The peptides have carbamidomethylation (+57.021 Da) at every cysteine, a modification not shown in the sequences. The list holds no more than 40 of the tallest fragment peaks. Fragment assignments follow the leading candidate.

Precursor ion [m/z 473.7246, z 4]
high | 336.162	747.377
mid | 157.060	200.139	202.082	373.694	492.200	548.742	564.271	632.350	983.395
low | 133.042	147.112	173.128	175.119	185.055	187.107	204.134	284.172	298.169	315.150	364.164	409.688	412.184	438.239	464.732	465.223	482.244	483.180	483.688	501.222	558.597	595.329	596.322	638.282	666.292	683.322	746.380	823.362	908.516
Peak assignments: y1 (147.112) | y2 (204.134) | y3 (364.164) | y4 (501.222) | y5 (638.282) | y7 (823.362) | y7++ (412.184) | y8 (983.395) | y8++ (492.200) | y9++ (548.742) | y14+++ (564.271) | b2 (202.082) | b6 (683.322) | y2-NH3 (187.107) | y8-NH3++ (483.688) | b2-NH3 (185.055) | b6-NH3 (666.292) | internal-NPRN (482.244) | internal-CGQH (483.180) | internal-PRNNL (595.329) | imm. C(cam) (133.042)
Interpretation: SNPRNNLICGQHHCGK - 99%
Organism: Arabidopsis thaliana

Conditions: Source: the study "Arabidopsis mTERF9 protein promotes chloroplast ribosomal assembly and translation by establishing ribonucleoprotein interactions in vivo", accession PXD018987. Sample source (organism): Arabidopsis thaliana. The measurements were made on Q Exactive.